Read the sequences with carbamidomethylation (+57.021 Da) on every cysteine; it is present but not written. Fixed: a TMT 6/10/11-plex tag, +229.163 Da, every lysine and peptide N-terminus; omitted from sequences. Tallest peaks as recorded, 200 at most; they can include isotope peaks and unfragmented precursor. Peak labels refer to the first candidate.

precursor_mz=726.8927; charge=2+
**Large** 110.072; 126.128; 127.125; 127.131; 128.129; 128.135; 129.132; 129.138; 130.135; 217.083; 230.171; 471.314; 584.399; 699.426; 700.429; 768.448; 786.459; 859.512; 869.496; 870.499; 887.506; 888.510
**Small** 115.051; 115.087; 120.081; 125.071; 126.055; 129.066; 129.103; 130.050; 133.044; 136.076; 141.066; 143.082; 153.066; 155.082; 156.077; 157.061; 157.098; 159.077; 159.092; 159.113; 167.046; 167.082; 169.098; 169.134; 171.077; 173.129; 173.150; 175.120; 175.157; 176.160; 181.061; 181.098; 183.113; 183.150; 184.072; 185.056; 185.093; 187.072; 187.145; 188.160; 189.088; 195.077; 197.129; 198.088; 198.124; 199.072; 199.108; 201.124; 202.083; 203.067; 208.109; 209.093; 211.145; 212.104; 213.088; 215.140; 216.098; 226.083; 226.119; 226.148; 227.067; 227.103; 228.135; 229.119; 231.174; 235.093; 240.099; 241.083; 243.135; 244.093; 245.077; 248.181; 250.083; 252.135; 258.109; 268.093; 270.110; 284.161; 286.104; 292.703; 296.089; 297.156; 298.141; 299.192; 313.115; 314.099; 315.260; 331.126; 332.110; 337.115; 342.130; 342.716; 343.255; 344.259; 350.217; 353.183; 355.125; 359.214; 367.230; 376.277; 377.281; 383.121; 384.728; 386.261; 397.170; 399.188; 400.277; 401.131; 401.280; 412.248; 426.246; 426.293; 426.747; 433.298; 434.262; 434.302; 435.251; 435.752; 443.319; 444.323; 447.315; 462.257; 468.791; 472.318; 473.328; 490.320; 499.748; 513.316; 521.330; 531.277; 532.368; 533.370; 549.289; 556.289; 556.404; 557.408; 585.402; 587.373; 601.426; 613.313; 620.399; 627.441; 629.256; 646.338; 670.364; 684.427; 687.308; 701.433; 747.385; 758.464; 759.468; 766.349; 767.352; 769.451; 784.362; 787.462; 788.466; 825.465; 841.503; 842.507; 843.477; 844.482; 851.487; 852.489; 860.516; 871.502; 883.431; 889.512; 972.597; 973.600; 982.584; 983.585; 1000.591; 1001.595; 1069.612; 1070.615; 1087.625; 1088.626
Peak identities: y1 175.12, b1 343.26, b2 471.31, b3 584.40, a1 315.26, a2 443.32, a3 556.40, tag ion 230.17, reporter 126.13, reporter 127.13, reporter 127.13, reporter 128.13, reporter 128.14, reporter 129.13, reporter 129.14, reporter 130.14, tag ion iso1 231.17, b1 iso1 344.26, a2 iso1 444.32, b2 iso1 472.32, b2 iso2 473.33, a3 iso1 557.41, b3 iso1 585.40
Proposed sequence: IQIAVEVDT[Phospho]R
Confidence in the match: probable, 90%
PTMs: phosphorylation on T9
Chemical formula: C57[13C]4H107N15[15N]O22P
Theoretical neutral mass: 1451.7588 Da
Precursor mass error: +8.3 ppm
Share of listed intensity explained: 30%
Protein match: N-acetylglucosamine-1-phosphotransferase subunits alpha/beta (Gnptab, Q69ZN6)
Position in protein: 627-636
Taxon: Mus musculus
Residues whose order the peaks leave open: A4-T9

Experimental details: The sample is from Mus musculus. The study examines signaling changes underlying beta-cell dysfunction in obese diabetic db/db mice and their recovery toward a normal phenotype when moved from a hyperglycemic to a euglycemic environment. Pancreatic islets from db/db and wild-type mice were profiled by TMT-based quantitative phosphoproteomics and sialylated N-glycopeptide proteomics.